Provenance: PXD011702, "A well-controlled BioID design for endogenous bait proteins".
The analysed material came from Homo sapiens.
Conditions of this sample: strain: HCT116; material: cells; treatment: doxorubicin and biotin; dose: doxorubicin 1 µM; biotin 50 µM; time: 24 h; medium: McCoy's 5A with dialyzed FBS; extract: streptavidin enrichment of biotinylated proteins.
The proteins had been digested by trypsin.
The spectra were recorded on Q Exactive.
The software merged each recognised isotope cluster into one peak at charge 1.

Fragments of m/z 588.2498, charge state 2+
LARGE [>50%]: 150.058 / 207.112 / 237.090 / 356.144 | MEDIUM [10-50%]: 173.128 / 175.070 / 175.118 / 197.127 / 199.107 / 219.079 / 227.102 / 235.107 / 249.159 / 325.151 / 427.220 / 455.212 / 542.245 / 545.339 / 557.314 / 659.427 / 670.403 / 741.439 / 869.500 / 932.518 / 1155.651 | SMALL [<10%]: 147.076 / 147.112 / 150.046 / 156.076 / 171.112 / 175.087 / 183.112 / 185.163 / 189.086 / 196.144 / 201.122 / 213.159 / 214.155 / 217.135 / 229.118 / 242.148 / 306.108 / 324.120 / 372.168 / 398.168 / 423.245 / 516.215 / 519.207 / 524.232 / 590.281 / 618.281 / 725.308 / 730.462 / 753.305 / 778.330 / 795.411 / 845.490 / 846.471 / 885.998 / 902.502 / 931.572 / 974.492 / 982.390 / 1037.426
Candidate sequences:
1. SFYPEEVSSM - near certain
Modifications: none; Calculated monoisotopic mass: 1174.4852 Da; Intensity explained: 48%; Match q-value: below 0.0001; From protein: Heat shock cognate 71 kDa protein (HSPA8, P11142); Position in protein: 113-122; Taxon: Homo sapiens; Measured neutral mass: 1174.485 Da; Termini: one end was not made by the enzyme
Matched peaks: {"356.144": "int PEE", "207.112": "a2", "150.058": "y1", "237.090": "y2", "235.107": "b2", "455.212": "int PEEV", "219.079": "y2-H2O", "542.245": "int PEEVS", "778.330": "y7", "398.168": "b3", "753.305": "b6", "519.207": "int YPEE", "306.108": "y3-H2O", "324.120": "y3", "725.308": "a6"}